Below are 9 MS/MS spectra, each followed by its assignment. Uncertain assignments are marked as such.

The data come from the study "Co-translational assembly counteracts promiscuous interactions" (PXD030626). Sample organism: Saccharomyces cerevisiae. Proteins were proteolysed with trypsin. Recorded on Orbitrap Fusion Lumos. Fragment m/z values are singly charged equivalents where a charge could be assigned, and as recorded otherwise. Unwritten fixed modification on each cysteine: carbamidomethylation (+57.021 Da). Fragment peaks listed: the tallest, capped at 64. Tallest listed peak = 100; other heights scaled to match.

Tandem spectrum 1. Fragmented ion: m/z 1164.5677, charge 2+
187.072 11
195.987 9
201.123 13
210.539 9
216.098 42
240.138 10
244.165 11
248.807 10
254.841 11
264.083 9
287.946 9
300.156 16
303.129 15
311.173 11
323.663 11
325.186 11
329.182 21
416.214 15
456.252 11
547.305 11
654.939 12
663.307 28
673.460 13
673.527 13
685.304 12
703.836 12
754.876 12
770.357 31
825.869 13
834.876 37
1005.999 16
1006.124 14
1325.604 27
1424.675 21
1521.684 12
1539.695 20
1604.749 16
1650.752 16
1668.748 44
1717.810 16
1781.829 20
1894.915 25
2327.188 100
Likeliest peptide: EGILM(+15.99)AVDHLDDVDEILSQSL
Est. probability: 0.90
Formula: C99H162N24O38S
Precursor mass error: +0.3 ppm
Intensity explained: 59%
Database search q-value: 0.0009
Termini: one end was not made by the enzyme
Annotated peaks:
187.072 11 b2
195.987 9 unknown
201.123 13 y2-H2O
210.539 9 unknown
216.098 42 int SQ
240.138 10 unknown
244.165 11 unknown
248.807 10 unknown
254.841 11 unknown
264.083 9 unknown
287.946 9 unknown
300.156 16 b3
303.129 15 int SQS
311.173 11 unknown
323.663 11 unknown
325.186 11 unknown
329.182 21 y3-H2O
416.214 15 y4-H2O
456.252 11 unknown
547.305 11 y5
654.939 12 unknown
663.307 28 b12^2+
673.460 13 unknown
673.527 13 unknown
685.304 12 unknown
703.836 12 b13-H2O^2+
754.876 12 unknown
770.357 31 b14^2+
825.869 13 b15-H2O^2+
834.876 37 b15^2+
1005.999 16 y18-H2O^2+
1006.124 14 unknown
1325.604 27 b12
1424.675 21 b13
1521.684 12 b14-H2O
1539.695 20 b14
1604.749 16 b15-CH4SO
1650.752 16 unknown
1668.748 44 b15
1717.810 16 unknown
1781.829 20 b16
1894.915 25 b17
2327.188 100 unknown

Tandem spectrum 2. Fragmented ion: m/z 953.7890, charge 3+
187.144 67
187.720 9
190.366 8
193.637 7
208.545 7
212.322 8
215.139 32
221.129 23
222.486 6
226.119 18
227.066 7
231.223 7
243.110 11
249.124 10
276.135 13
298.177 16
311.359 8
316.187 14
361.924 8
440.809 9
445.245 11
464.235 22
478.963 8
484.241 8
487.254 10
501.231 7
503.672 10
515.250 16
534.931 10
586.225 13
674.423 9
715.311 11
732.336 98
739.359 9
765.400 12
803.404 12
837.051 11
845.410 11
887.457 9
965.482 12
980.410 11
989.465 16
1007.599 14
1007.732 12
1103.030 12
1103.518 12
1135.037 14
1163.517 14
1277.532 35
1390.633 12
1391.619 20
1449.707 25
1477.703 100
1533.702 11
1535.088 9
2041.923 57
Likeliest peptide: TLTFQNISSDM(+15.99)KPQS(+27.99)TAAETSISTEK
Est. probability: 0.30
Not ruled out: TLTFQNISSDM(+15.99)KPQST(+27.99)AAETSISTEK (prob. 0.05); another sequence or form (prob. 0.65)
These differ only in where the modification sits.
Annotated peaks, taking the likeliest candidate:
187.144 67 a2
187.720 9 unknown
190.366 8 unknown
193.637 7 unknown
208.545 7 unknown
212.322 8 unknown
215.139 32 b2
221.129 23 unknown
222.486 6 unknown
226.119 18 unknown
227.066 7 unknown
231.223 7 unknown
243.110 11 unknown
249.124 10 unknown
276.135 13 unknown
298.177 16 b3-H2O
311.359 8 unknown
316.187 14 b3
361.924 8 unknown
440.809 9 unknown
445.245 11 b4-H2O
464.235 22 y4
478.963 8 unknown
484.241 8 unknown
487.254 10 unknown
501.231 7 unknown
503.672 10 unknown
515.250 16 unknown
534.931 10 unknown
586.225 13 unknown
674.423 9 unknown
715.311 11 unknown
732.336 98 unknown
739.359 9 y14^2+
765.400 12 y7
803.404 12 y15^2+
837.051 11 unknown
845.410 11 unknown
887.457 9 b8-H2O
965.482 12 y9
980.410 11 unknown
989.465 16 unknown
1007.599 14 unknown
1007.732 12 unknown
1103.030 12 y21-CH4SO^2+
1103.518 12 unknown
1135.037 14 y21^2+
1163.517 14 unknown
1277.532 35 unknown
1390.633 12 unknown
1391.619 20 unknown
1449.707 25 unknown
1477.703 100 y14
1533.702 11 unknown
1535.088 9 unknown
2041.923 57 y19

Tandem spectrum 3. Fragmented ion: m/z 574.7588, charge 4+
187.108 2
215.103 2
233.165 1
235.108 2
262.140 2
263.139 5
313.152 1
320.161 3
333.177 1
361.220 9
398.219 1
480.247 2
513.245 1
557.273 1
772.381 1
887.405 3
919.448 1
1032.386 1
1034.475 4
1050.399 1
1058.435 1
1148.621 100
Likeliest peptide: VDFIHPGYGFLSENSEFADK with an aluminium ion in place of three protons (+23.958 Da); the site is not settled
Est. probability: 0.40
Not ruled out: another sequence or form (prob. 0.60)
Annotated peaks:
187.108 2 a2
215.103 2 b2
233.165 1 unknown
235.108 2 unknown
262.140 2 y2
263.139 5 unknown
313.152 1 unknown
320.161 3 unknown
333.177 1 y3
361.220 9 unknown
398.219 1 unknown
480.247 2 y4
513.245 1 unknown
557.273 1 unknown
772.381 1 unknown
887.405 3 unknown
919.448 1 unknown
1032.386 1 y9-H2O
1034.475 4 unknown
1050.399 1 y9
1058.435 1 unknown
1148.621 100 unknown

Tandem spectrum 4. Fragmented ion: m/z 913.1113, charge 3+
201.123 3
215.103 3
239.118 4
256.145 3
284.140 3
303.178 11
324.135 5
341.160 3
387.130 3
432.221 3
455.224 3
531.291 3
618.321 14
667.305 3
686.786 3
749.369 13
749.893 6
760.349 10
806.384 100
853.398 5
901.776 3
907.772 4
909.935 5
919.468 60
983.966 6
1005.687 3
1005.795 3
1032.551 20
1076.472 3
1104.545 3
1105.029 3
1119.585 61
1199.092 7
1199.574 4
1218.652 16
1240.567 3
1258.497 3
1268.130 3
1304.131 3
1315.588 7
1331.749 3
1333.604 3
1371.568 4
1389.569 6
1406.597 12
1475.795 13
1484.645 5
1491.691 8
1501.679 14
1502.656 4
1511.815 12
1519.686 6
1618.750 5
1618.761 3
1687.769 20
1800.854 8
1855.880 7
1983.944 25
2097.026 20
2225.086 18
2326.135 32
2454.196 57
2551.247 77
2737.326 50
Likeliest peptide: WPGATQIQNEDGSLVSLIGMSVEQR with a sodium ion in place of a proton (+21.982 Da) (unlocalised)
Est. probability: 0.90
Annotated peaks:
201.123 3 int SL
215.103 3 unknown
239.118 4 unknown
256.145 3 a2
284.140 3 b2
303.178 11 y2
324.135 5 unknown
341.160 3 b3
387.130 3 unknown
432.221 3 y3
455.224 3 int PGATQ
531.291 3 y4
618.321 14 y5
667.305 3 unknown
686.786 3 unknown
749.369 13 y6
749.893 6 unknown
760.349 10 unknown
806.384 100 y7
853.398 5 unknown
901.776 3 unknown
907.772 4 unknown
909.935 5 unknown
919.468 60 y8
983.966 6 y18-NH3^2+
1005.687 3 unknown
1005.795 3 unknown
1032.551 20 y9
1076.472 3 unknown
1104.545 3 y20-NH3^2+
1105.029 3 unknown
1119.585 61 y10
1199.092 7 y22^2+
1199.574 4 unknown
1218.652 16 y11
1240.567 3 unknown
1258.497 3 unknown
1268.130 3 unknown
1304.131 3 unknown
1315.588 7 unknown
1331.749 3 y12
1333.604 3 unknown
1371.568 4 unknown
1389.569 6 b13-NH3
1406.597 12 b13
1475.795 13 y14
1484.645 5 unknown
1491.691 8 a14
1501.679 14 b14-H2O
1502.656 4 b14-NH3
1511.815 12 unknown
1519.686 6 b14
1618.750 5 b15
1618.761 3 unknown
1687.769 20 b16-H2O
1800.854 8 b17-H2O
1855.880 7 y17
1983.944 25 y18
2097.026 20 y19
2225.086 18 y20
2326.135 32 y21
2454.196 57 y23
2551.247 77 y24
2737.326 50 p

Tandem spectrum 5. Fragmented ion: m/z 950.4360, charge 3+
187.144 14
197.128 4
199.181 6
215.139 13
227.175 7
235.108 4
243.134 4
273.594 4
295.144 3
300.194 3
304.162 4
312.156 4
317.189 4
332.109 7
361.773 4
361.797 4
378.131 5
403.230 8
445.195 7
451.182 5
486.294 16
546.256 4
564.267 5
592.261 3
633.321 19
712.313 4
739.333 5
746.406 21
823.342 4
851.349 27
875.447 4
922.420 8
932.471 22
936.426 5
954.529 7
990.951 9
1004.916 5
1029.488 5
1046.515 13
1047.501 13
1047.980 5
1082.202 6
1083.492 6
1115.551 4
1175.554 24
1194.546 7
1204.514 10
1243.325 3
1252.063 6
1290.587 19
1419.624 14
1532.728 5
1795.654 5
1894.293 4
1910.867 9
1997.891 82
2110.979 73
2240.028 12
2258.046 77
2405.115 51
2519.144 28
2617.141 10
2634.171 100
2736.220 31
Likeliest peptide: LTDDFFISNELIEDENGELTEVER and a sodium ion in place of a proton (+21.982 Da), position not fixed by the fragments
Est. probability: 0.90
Annotated peaks:
187.144 14 a2
197.128 4 b2-H2O
199.181 6 int LI-CO
215.139 13 b2
227.175 7 int LI
235.108 4 unknown
243.134 4 int IE
273.594 4 unknown
295.144 3 int FF
300.194 3 unknown
304.162 4 y2
312.156 4 b3-H2O
317.189 4 unknown
332.109 7 int TDD
361.773 4 unknown
361.797 4 unknown
378.131 5 int DDF
403.230 8 y3
445.195 7 b4
451.182 5 unknown
486.294 16 unknown
546.256 4 unknown
564.267 5 a5
592.261 3 b5
633.321 19 y5
712.313 4 unknown
739.333 5 b6
746.406 21 y6
823.342 4 unknown
851.349 27 unknown
875.447 4 y7
922.420 8 unknown
932.471 22 y8
936.426 5 unknown
954.529 7 unknown
990.951 9 unknown
1004.916 5 unknown
1029.488 5 y9-NH3
1046.515 13 y9
1047.501 13 unknown
1047.980 5 unknown
1082.202 6 unknown
1083.492 6 unknown
1115.551 4 unknown
1175.554 24 y10
1194.546 7 y20-NH3^2+
1204.514 10 b10
1243.325 3 unknown
1252.063 6 y21-NH3^2+
1290.587 19 y11
1419.624 14 y12
1532.728 5 unknown
1795.654 5 unknown
1894.293 4 unknown
1910.867 9 y16
1997.891 82 y17
2110.979 73 y18
2240.028 12 y19-H2O
2258.046 77 y19
2405.115 51 y20
2519.144 28 unknown
2617.141 10 y22-H2O
2634.171 100 unknown
2736.220 31 y23

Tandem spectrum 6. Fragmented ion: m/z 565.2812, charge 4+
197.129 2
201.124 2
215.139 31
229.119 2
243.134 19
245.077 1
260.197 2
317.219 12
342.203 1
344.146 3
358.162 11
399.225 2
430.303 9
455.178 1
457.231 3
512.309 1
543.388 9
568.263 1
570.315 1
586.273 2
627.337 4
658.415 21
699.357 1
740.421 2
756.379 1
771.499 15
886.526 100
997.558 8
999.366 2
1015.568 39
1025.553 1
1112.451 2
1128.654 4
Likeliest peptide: EKEEFQDSILEDLDLLGIK, carrying an aluminium ion in place of three protons (+23.958 Da) at an undetermined site
Est. probability: 0.90
Annotated peaks:
197.129 2 unknown
201.124 2 int SI
215.139 31 int LE-CO
229.119 2 int DL
243.134 19 int LE
245.077 1 int ED
260.197 2 y2
317.219 12 y3
342.203 1 int LDL
344.146 3 int DLD
358.162 11 int LED
399.225 2 int DLLG
430.303 9 y4
455.178 1 unknown
457.231 3 int DLDL
512.309 1 unknown
543.388 9 y5
568.263 1 unknown
570.315 1 unknown
586.273 2 unknown
627.337 4 unknown
658.415 21 y6
699.357 1 unknown
740.421 2 unknown
756.379 1 unknown
771.499 15 y7
886.526 100 y8
997.558 8 y9-H2O
999.366 2 b8-H2O
1015.568 39 y9
1025.553 1 unknown
1112.451 2 b9-H2O
1128.654 4 y10

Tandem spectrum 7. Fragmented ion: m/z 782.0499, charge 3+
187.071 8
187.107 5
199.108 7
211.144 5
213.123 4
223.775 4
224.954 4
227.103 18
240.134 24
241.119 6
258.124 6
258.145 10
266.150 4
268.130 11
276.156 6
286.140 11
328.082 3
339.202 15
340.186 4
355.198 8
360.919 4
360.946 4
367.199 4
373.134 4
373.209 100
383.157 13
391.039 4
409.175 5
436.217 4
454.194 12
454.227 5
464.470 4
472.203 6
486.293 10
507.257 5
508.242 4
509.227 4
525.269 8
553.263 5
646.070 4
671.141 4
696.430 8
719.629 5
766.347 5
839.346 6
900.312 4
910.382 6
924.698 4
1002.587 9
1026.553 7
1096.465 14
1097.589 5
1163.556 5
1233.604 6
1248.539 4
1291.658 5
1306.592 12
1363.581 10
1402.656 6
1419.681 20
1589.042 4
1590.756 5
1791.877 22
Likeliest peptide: ADVD(-18.01)AVWAGWGHASENPLLPEK
Est. probability: 0.85
Not ruled out: another sequence or form (prob. 0.15)
Formula: C107H154N28O32
Precursor mass error: -0.2 ppm
Intensity explained: 55%
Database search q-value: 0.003
Annotated peaks:
187.071 8 b2
187.107 5 y3^2+
199.108 7 int PE-CO
211.144 5 int PL
213.123 4 unknown
223.775 4 unknown
224.954 4 unknown
227.103 18 int PE
240.134 24 unknown
241.119 6 unknown
258.124 6 int WA
258.145 10 a3
266.150 4 unknown
268.130 11 b3-H2O
276.156 6 y2
286.140 11 b3
328.082 3 unknown
339.202 15 unknown
340.186 4 int LPE
355.198 8 y3-H2O
360.919 4 unknown
360.946 4 unknown
367.199 4 int VD(-18.01)AV
373.134 4 unknown
373.209 100 y3
383.157 13 b4
391.039 4 unknown
409.175 5 unknown
436.217 4 unknown
454.194 12 b5
454.227 5 int ENPL
464.470 4 unknown
472.203 6 unknown
486.293 10 y4
507.257 5 unknown
508.242 4 unknown
509.227 4 unknown
525.269 8 a6
553.263 5 b6
646.070 4 unknown
671.141 4 unknown
696.430 8 y6
719.629 5 unknown
766.347 5 unknown
839.346 6 unknown
900.312 4 unknown
910.382 6 unknown
924.698 4 unknown
1002.587 9 unknown
1026.553 7 y9
1096.465 14 unknown
1097.589 5 y10
1163.556 5 unknown
1233.604 6 unknown
1248.539 4 unknown
1291.658 5 y12
1306.592 12 unknown
1363.581 10 unknown
1402.656 6 unknown
1419.681 20 unknown
1589.042 4 unknown
1590.756 5 unknown
1791.877 22 y16

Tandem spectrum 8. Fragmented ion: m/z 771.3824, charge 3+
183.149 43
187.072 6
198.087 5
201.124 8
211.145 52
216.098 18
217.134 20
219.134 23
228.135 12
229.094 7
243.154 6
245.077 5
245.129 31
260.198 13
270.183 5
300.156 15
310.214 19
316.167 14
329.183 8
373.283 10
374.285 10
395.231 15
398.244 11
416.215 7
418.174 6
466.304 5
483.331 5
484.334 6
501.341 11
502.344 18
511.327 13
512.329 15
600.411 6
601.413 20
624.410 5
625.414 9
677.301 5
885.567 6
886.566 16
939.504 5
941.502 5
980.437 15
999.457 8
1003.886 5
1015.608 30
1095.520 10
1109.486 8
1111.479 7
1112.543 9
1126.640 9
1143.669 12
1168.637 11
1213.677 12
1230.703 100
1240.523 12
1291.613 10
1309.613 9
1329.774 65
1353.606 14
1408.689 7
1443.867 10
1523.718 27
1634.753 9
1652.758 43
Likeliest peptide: EGILMAVDHLDDVDEILSQSL
Est. probability: 0.90
Formula: C99H162N24O37S
Precursor mass error: +0.0 ppm
Intensity explained: 19%
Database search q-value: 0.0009
Termini: one end was not made by the enzyme
Annotated peaks:
183.149 43 unknown
187.072 6 b2
198.087 5 unknown
201.124 8 y2-H2O
211.145 52 unknown
216.098 18 unknown
217.134 20 unknown
219.134 23 y2
228.135 12 unknown
229.094 7 unknown
243.154 6 unknown
245.077 5 unknown
245.129 31 unknown
260.198 13 unknown
270.183 5 unknown
300.156 15 b3
310.214 19 unknown
316.167 14 unknown
329.183 8 y3-H2O
373.283 10 unknown
374.285 10 unknown
395.231 15 b4-H2O
398.244 11 unknown
416.215 7 y4-H2O
418.174 6 unknown
466.304 5 unknown
483.331 5 unknown
484.334 6 unknown
501.341 11 unknown
502.344 18 unknown
511.327 13 unknown
512.329 15 unknown
600.411 6 unknown
601.413 20 unknown
624.410 5 unknown
625.414 9 unknown
677.301 5 unknown
885.567 6 unknown
886.566 16 unknown
939.504 5 unknown
941.502 5 unknown
980.437 15 unknown
999.457 8 unknown
1003.886 5 unknown
1015.608 30 unknown
1095.520 10 unknown
1109.486 8 unknown
1111.479 7 unknown
1112.543 9 unknown
1126.640 9 unknown
1143.669 12 unknown
1168.637 11 unknown
1213.677 12 unknown
1230.703 100 unknown
1240.523 12 unknown
1291.613 10 b12-H2O
1309.613 9 b12
1329.774 65 unknown
1353.606 14 unknown
1408.689 7 b13
1443.867 10 unknown
1523.718 27 b14
1634.753 9 b15-H2O
1652.758 43 b15

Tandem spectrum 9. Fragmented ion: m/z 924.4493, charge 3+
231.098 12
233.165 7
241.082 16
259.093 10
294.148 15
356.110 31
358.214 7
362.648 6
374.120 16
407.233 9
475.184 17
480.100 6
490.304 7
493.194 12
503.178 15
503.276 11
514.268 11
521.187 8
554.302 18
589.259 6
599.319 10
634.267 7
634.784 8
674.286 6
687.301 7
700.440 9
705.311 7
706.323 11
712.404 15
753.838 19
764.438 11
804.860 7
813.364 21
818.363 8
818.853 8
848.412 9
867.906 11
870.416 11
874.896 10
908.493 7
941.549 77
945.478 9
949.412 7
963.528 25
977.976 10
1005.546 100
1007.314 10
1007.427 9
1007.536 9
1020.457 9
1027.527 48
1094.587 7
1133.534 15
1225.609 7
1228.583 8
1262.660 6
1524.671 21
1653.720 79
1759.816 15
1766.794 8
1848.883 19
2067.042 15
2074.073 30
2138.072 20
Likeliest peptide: unassigned